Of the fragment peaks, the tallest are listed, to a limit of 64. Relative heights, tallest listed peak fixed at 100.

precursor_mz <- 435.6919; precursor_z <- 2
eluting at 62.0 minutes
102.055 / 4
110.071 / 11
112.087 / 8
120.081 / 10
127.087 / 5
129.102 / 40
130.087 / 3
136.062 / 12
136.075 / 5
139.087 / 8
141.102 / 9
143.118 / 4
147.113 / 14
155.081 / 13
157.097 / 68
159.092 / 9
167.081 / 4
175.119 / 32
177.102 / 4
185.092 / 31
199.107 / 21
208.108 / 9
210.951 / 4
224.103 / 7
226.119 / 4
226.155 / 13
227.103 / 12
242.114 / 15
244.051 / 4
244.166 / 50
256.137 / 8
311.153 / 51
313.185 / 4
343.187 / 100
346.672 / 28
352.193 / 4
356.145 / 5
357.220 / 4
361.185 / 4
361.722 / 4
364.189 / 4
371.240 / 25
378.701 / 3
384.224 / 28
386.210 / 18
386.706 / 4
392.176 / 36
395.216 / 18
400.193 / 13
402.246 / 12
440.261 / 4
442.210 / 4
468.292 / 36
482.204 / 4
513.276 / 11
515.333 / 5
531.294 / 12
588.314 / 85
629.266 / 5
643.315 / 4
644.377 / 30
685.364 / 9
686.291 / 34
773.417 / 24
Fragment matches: y1 = 147.113; y2 = 244.166; y4 = 482.204; y5 = 629.266; y6 = 686.291; y7(2+) = 392.176; b2 = 185.092; b3 = 242.114; y1-H2O = 129.102; y1-NH3 = 130.087; y2-H2O = 226.155; y3-H3PO4 = 313.185; y4-H3PO4 = 384.224; y5-H3PO4 = 531.294; y6-H3PO4 = 588.314; y7-H3PO4 = 685.364; y7-H3PO4(2+) = 343.187; b2-H2O = 167.081; b3-H2O = 224.103; b5-H2O = 442.210; a2 = 157.097; p-H3PO4(2+) = 386.706; int. PG-CO = 127.087; int. PG = 155.081; Imm-F = 120.081
Shortlist:
1. SPGFAS(+79.97)PK (confidence 99%)
PTMs: phosphorylation on S6 | Chemical formula: C36H56N9O14P | Bonds covered: 6 of 7 | Species: Homo sapiens | Observed mass: 869.369 Da | Order taken from the database: A5-S6

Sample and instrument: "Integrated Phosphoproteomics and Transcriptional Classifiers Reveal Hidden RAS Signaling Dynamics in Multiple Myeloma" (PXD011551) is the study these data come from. The sample originates from Homo sapiens. Recorded for this sample: health: multiple myeloma; strain: MM.1S; extract: phosphopeptide enrichment (Fe3+-IMAC). Protease: trypsin. Fragmentation by HCD; spectra measured on Q Exactive Plus.